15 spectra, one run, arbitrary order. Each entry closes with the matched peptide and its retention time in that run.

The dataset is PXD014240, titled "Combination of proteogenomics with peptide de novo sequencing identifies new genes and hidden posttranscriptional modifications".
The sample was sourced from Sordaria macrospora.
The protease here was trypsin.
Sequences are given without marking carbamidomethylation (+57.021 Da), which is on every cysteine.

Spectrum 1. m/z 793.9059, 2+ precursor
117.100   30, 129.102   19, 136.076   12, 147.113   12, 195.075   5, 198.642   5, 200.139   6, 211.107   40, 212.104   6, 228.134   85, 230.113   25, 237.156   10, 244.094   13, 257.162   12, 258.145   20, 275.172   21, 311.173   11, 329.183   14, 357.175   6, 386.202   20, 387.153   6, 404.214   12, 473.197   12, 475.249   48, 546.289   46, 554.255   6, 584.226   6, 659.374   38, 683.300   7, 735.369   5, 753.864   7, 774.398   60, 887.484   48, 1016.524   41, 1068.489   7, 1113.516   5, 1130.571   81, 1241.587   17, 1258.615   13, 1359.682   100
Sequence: VQTQNEIDLAAEQK
Estimated confidence: 99%
Other contenders: none close
Ions assigned:
1359.682,y12
228.134,b2
1130.571,y10
774.398,y7
887.484,y8
475.249,y4
546.289,y5
1016.524,y9
211.107,b2-NH3
659.374,y6
230.113,internal-QT
275.172,y2
258.145,y2-NH3
386.202,y3-H2O
129.102,y1-H2O
1241.587,y11-NH3
329.183,b3
1258.615,y11
244.094,internal-NE
147.113,y1
404.214,y3
257.162,y2-H2O
473.197,internal-TQNE
311.173,b3-H2O
683.300,b6-NH3
212.104,internal-QT-H2O
200.139,a2
554.255,b5-NH3
357.175,internal-NEI
735.369,y13-H2O++
RT: 32.2 min

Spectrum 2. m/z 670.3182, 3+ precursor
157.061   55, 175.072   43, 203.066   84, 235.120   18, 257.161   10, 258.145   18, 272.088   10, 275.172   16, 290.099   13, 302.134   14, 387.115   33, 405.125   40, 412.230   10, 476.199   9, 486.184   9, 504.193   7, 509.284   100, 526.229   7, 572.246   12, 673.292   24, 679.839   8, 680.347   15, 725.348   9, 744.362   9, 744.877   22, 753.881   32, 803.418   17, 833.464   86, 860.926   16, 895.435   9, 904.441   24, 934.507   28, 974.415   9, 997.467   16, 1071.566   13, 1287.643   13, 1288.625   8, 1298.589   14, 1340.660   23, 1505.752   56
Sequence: SDSDVFASEHTPNIPHQK
Estimated confidence: 99%
Other contenders: none close
Ions assigned:
509.284,y4
833.464,y7
203.066,b2
1505.752,y13
175.072,a2
405.125,b4
387.115,b4-H2O
934.507,y8
1340.660,y12-H2O
235.120,internal-PH
258.145,y2-NH3
275.172,y2
302.134,internal-SDV
290.099,b3
1071.566,y9
1287.643,y11
257.161,y2-H2O
272.088,b3-H2O
412.230,y3
476.199,a5
895.435,y16-NH3++
486.184,b5-H2O
679.839,y12++
504.193,b5
RT: 29.0 min

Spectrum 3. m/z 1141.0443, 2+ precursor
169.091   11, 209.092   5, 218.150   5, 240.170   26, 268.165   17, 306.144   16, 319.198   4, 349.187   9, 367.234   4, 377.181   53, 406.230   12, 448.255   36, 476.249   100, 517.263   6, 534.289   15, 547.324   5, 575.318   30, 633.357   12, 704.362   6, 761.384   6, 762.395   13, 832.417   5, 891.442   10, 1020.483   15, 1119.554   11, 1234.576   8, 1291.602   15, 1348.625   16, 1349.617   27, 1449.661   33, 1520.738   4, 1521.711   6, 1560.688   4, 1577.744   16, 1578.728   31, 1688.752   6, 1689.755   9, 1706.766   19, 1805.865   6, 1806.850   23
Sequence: (pyro)-QPPAVVEGATGGDVEEEVQSTAK
Estimated confidence: 99%
Other contenders: none close
Ions assigned:
476.249,b5
377.181,b4
448.255,a5
1449.661,y14
575.318,b6
1706.766,y17
268.165,internal-PAV
1577.744,y16
1348.625,y13
306.144,b3
1291.602,y12
534.289,y5
1020.483,y9
762.395,y7
633.357,y6
406.230,y4
1119.554,y10
891.442,y8
1689.755,y17-NH3
349.187,a4
1234.576,y11
704.362,b7
761.384,b8
1688.752,y17-H2O
517.263,y5-NH3
547.324,a6
209.092,b2
832.417,b9
218.150,y2
367.234,internal-PAVV
1560.688,y16-NH3
319.198,y3
RT: 67.9 min

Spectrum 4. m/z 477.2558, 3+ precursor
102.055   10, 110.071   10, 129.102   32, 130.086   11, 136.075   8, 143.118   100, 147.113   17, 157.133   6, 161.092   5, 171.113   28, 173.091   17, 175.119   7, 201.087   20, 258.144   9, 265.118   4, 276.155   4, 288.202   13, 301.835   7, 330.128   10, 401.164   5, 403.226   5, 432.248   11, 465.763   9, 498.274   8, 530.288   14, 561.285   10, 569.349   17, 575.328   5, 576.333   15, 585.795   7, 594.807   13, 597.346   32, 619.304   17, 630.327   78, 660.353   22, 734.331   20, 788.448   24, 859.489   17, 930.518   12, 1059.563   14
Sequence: AVAEEAAKVEGVEK
Estimated confidence: 99%
Other contenders: none close
Ions assigned:
143.118,a2
630.327,y12++
129.102,y1-H2O
171.113,b2
788.448,y7
660.353,y6
201.087,internal-AE
859.489,y8
173.091,internal-AE-CO
147.113,y1
530.288,y10++
1059.563,y10
594.807,y11++
930.518,y9
130.086,y1-NH3
432.248,y4
561.285,y5
330.128,internal-AEE
102.055,imm. E
465.763,y9++
258.144,y2-H2O
585.795,y11-H2O++
401.164,internal-AEEA
276.155,y2
RT: 19.2 min

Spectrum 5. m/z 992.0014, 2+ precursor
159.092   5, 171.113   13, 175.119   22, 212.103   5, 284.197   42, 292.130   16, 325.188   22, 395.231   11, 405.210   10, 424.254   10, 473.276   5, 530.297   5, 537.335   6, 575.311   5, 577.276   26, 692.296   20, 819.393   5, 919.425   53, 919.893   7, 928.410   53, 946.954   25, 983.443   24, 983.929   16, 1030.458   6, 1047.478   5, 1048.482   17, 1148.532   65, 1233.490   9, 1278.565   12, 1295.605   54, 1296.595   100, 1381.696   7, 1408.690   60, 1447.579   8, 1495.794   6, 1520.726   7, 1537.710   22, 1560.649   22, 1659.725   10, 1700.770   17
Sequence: GLLYQLFTQNIDCLER
Estimated confidence: 99%
Other contenders: none close
Ions assigned:
1148.532,y9
1408.690,y11
1295.605,y10
919.425,y7
284.197,b3
577.276,y4
175.119,y1
692.296,y5
292.130,internal-YQ
171.113,b2
1278.565,y10-NH3
405.210,internal-LYQ
1030.458,y8-NH3
575.311,b5
1047.478,y8
RT: 94.4 min

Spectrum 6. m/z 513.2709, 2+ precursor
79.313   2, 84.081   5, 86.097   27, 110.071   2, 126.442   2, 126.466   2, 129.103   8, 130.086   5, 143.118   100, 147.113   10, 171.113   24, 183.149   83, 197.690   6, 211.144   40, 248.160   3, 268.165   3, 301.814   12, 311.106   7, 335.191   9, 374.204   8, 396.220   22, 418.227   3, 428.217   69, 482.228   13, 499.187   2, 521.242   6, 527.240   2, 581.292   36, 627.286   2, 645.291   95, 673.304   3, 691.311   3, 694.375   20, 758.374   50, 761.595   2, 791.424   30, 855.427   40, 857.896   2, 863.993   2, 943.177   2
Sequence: GLPLYM(ox)STK
Estimated confidence: 99%
Other contenders: none close
Ions assigned:
143.118,a2
645.291,y5
183.149,internal-LP-CO
428.217,y7++
758.374,y6
211.144,internal-LP
855.427,y7
581.292,y5-CH4SO
791.424,y7-CH4SO
86.097,imm. L/I
171.113,b2
396.220,y7-CH4SO++
694.375,y6-CH4SO
482.228,y4
147.113,y1
335.191,y3
129.103,y1-H2O
374.204,internal-PLY
311.106,internal-YM(ox)
521.242,internal-PLYM(ox)
84.081,imm. K-NH3
130.086,y1-NH3
418.227,y4-CH4SO
248.160,y2
268.165,b3
499.187,internal-YM(ox)ST
627.286,y5-H2O
RT: 32.3 min

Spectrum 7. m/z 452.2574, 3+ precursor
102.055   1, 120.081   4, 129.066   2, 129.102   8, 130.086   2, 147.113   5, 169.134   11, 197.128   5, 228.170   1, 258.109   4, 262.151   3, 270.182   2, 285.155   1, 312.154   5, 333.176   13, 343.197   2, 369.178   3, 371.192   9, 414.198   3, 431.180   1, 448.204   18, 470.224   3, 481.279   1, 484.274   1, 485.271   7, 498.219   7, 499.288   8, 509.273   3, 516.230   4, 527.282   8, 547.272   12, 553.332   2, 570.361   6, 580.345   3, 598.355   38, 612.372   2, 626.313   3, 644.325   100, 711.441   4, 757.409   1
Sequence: VKGAELLPVDGEK
Estimated confidence: 99%
Other contenders: none close
Ions assigned:
644.325,y6
598.355,b6
448.204,y4
333.176,y3
547.272,y5
169.134,internal-PV-CO
371.192,internal-GAEL
129.102,y1-H2O
485.271,b5
498.219,internal-PVDGE
570.361,a6
147.113,y1
312.154,internal-PVD
197.128,internal-PV
711.441,b7
258.109,internal-GAE
580.345,b6-H2O
369.178,internal-PVDG
626.313,y6-H2O
129.066,internal-GA
130.086,y1-NH3
102.055,imm. E
431.180,y4-NH3
228.170,b2
757.409,y7
RT: 31.3 min

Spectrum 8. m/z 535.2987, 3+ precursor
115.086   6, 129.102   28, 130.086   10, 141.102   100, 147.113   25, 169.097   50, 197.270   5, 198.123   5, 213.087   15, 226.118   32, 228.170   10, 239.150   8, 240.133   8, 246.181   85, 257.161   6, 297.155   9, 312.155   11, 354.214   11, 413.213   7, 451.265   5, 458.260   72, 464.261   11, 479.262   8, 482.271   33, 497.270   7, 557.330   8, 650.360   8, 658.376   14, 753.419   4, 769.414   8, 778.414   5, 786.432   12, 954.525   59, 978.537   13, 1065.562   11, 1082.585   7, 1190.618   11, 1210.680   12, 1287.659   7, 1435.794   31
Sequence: APPQKQPAQTVPDVK
Estimated confidence: 99%
Other contenders: none close
Ions assigned:
141.102,a2
246.181,y2
458.260,y4
954.525,y9
169.097,b2
482.271,internal-PQKQ
226.118,internal-PQ
1435.794,y13
129.102,y1-H2O
147.113,y1
213.087,internal-PD
658.376,y6
786.432,y7
1210.680,y11
1065.562,y10-NH3
354.214,internal-PQK
312.155,internal-VPD
228.170,y2-H2O
130.086,y1-NH3
297.155,internal-QPA
769.414,y7-NH3
650.360,b6
557.330,y5
497.270,internal-PAQTV
1082.585,y10
257.161,internal-QK
451.265,internal-PPQK
198.123,internal-PQ-CO
RT: 14.9 min

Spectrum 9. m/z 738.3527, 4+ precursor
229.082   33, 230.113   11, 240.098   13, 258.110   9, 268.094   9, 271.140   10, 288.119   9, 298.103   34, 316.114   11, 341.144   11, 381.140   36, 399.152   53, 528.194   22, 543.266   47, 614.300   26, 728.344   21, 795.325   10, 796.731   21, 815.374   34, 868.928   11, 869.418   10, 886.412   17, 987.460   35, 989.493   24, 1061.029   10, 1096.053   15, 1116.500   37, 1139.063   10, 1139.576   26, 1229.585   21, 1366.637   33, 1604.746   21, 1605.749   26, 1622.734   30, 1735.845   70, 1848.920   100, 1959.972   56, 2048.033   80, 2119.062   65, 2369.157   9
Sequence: (ac)-ADSTEQSAAAQLLQQHLETASNAGSSHR
Estimated confidence: 99%
Other contenders: none close
Ions assigned:
1848.920,y17
2048.033,y19
1735.845,y16
2119.062,y20
1959.972,y18-NH3
399.152,b4-H2O
543.266,y5
1116.500,y11
987.460,y10
815.374,y8
298.103,b3-H2O
1366.637,y13
229.082,b2
614.300,y6
1605.749,y15-NH3
528.194,b5-H2O
1604.746,y15-H2O
1229.585,y12
728.344,y7
886.412,y9
240.098,internal-EQ-H2O
316.114,b3
230.113,internal-SAA
1139.063,y22++
271.140,internal-AAQ
288.119,a3
258.110,internal-EQ
RT: 61.8 min

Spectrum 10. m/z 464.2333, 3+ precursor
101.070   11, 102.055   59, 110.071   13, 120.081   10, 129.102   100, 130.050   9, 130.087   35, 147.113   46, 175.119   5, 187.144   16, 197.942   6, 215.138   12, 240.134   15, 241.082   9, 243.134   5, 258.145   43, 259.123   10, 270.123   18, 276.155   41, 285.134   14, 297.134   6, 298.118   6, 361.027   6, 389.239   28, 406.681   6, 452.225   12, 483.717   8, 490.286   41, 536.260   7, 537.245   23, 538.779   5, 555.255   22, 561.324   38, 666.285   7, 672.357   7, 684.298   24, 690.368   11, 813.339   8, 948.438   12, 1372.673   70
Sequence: QWKEEEATIEK
Estimated confidence: 99%
Other contenders: none close
Ions assigned:
129.102,y1-H2O
102.055,imm. E
147.113,y1
258.145,y2-H2O
490.286,y4
276.155,y2
561.324,y5
130.087,y1-NH3
389.239,y3
684.298,b5-NH3
555.255,b4-NH3
187.144,internal-TI-CO
215.138,internal-TI
690.368,y6
101.070,a1
813.339,b6-NH3
672.357,y6-H2O
297.134,b2-H2O
298.118,b2-NH3
406.681,b6-H2O++
243.134,internal-IE
538.779,y9++
RT: 15.9 min

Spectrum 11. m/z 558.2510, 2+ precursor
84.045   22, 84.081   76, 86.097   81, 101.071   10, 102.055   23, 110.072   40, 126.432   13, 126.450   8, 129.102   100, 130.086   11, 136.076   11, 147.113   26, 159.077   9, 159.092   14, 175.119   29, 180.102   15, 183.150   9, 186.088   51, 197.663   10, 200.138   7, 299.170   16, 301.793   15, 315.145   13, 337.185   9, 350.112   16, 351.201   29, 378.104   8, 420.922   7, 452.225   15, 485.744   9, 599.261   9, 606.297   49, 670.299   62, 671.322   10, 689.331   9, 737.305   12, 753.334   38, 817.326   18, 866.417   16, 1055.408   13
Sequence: ANLM(ox)AM(ox)YNR
Estimated confidence: 99%
Other contenders: none close
Ions assigned:
86.097,imm. L/I
670.299,y5
186.088,b2
606.297,y5-CH4SO
753.334,y6-CH4SO
175.119,y1
817.326,y6
866.417,y7-CH4SO
299.170,b3
452.225,y3
136.076,imm. Y
599.261,y4
RT: 16.2 min

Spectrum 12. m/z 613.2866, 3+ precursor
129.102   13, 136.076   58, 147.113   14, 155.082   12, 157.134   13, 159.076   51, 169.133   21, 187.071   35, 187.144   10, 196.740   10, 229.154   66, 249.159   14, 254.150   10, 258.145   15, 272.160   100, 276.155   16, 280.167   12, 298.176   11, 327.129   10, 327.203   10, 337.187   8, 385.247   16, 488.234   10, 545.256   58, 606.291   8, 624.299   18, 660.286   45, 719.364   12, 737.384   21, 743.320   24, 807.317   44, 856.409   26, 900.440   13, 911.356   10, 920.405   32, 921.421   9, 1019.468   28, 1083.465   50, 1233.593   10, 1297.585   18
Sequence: DATGPVTIYLM(ox)DGPDEK
Estimated confidence: 99%
Other contenders: none close
Ions assigned:
136.076,imm. Y
545.256,y5
159.076,a2
1083.465,y9
660.286,y6
807.317,y7
187.071,b2
920.405,y8
1019.468,y9-CH4SO
856.409,y8-CH4SO
743.320,y7-CH4SO
737.384,b8-H2O
624.299,b7-H2O
1297.585,y11
276.155,y2
258.145,y2-H2O
147.113,y1
900.440,b9-H2O
129.102,y1-H2O
155.082,internal-GP
280.167,internal-PVT-H2O
298.176,internal-PVT
254.150,internal-GPV
488.234,y4
327.129,b4-H2O
1233.593,y11-CH4SO
RT: 65.1 min

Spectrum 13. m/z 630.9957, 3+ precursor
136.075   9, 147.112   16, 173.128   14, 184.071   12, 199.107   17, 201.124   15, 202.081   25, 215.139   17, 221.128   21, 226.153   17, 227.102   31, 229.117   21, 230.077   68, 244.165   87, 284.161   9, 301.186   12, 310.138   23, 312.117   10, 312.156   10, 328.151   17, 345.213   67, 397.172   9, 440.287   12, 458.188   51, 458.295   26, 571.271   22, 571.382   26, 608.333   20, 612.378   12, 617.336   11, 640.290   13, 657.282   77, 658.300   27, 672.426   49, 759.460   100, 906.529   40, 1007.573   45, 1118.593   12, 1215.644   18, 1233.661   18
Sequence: NDVEISPETFSTIITPK
Estimated confidence: 99%
Other contenders: none close
Ions assigned:
759.460,y7
244.165,y2
230.077,b2
345.213,y3
458.188,b4
672.426,y6
1007.573,y9
906.529,y8
227.102,internal-PE
658.300,b6
571.382,y5
458.295,y4
202.081,a2
310.138,internal-PET-H2O
571.271,b5
229.117,internal-VE
608.333,y11-H2O++
1233.661,y11
199.107,internal-TP
328.151,internal-PET
215.139,internal-TI
226.153,y2-H2O
147.112,y1
201.124,internal-IS
173.128,internal-IS-CO
640.290,b6-H2O
440.287,y4-H2O
617.336,y11++
312.117,b3-NH3
RT: 78.4 min

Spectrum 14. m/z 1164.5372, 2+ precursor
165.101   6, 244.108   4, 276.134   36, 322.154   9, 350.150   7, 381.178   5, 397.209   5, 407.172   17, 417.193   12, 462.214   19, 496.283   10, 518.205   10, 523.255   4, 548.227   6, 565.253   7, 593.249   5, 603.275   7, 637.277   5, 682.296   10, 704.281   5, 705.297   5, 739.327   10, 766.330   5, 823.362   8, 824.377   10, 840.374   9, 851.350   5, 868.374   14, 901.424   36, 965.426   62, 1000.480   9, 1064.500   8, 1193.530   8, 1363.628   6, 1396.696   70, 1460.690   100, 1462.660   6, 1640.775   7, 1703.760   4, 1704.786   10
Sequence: FQWYGWPGLEVPESEAASM(ox)K
Estimated confidence: 99%
Other contenders: none close
Ions assigned:
1460.690,b12
1396.696,y14-CH4SO
965.426,b7
901.424,y9-CH4SO
276.134,b2
462.214,b3
407.172,internal-WYG
868.374,b6
739.327,y7
682.296,b5
840.374,a6
322.154,internal-WY-CO
1193.530,y11
1064.500,y10
350.150,internal-WY
1363.628,b11
397.209,internal-PGLE
851.350,b6-NH3
381.178,y3
593.249,internal-WYGW
523.255,y5
244.108,internal-GW
RT: 87.8 min

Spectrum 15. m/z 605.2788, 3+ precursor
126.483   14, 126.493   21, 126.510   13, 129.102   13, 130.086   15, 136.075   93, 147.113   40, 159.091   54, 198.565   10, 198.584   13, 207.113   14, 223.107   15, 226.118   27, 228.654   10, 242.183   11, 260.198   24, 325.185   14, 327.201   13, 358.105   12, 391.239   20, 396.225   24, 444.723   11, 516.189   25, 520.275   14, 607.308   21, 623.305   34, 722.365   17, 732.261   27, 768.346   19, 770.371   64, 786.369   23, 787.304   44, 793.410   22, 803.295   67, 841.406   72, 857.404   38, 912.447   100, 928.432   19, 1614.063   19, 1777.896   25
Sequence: EM(ox)DWPGAVAAYSEMIK
Estimated confidence: 95%
Other contenders: none close
Ions assigned:
912.447,y8
136.075,imm. Y
841.406,y7
803.295,b7
770.371,y6
159.091,imm. W
147.113,y1
226.118,internal-PGA
732.261,b6
396.225,internal-PGAVA
260.198,y2
607.308,y5
391.239,y3
130.086,y1-NH3
325.185,internal-PGAV
520.275,y4
129.102,y1-H2O
242.183,y2-H2O
RT: 80.3 min